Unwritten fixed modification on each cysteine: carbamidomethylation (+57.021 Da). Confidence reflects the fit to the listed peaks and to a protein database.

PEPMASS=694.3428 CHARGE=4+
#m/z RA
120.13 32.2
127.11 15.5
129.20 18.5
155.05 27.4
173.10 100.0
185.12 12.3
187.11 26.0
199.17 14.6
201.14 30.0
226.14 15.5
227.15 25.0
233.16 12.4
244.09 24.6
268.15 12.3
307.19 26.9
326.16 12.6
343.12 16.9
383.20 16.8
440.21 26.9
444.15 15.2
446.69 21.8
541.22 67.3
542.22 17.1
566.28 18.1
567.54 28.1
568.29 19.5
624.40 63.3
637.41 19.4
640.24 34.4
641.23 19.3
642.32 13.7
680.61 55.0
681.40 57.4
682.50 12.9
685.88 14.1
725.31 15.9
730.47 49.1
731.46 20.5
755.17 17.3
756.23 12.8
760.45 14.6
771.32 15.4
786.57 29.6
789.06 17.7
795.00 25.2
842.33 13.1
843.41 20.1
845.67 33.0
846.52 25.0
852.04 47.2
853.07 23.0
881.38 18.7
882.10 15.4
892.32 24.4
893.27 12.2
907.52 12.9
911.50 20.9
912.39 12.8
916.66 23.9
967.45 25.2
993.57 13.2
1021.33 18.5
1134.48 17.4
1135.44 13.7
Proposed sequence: SLGPLGDMATENEVILLEHDVPHCK (0.99)
PTMs: only the fixed ones
Elemental formula: C119H192N32O40S2
Calculated mass: 2773.3415 Da
Backbone bonds with an ion: 14 of 24
Observed mass: 2773.342 Da
Fragment assignments: a2 = 173.10; b2 = 201.14; y2 = 307.19; a5 = 440.21; y3 = 444.15; y7++ = 446.69; y4 = 541.22; y4 13C = 542.22; y10++ = 624.40; y5 or b7 = 640.24; y12++ = 730.47; y6 or b15-H2O++ = 755.17; b8 = 771.32; y13++ = 795.00; b9 = 842.33; y14++ = 852.04; y7 = 892.32; y7 13C = 893.27; y15-H2O++ = 907.52; y15++ = 916.66; y16++ = 967.45; y17-H2O++ = 993.57; y8 = 1021.33; y9 = 1134.48; y9 13C = 1135.44

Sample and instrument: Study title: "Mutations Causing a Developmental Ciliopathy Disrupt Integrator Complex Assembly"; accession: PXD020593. The study's record names Drosophila melanogaster and Homo sapiens. Sample conditions: strain: S2. Cleaved with trypsin. Tandem mass spectra were obtained on Orbitrap Fusion. Low-resolution MS/MS; allow 0.5 m/z on fragment masses.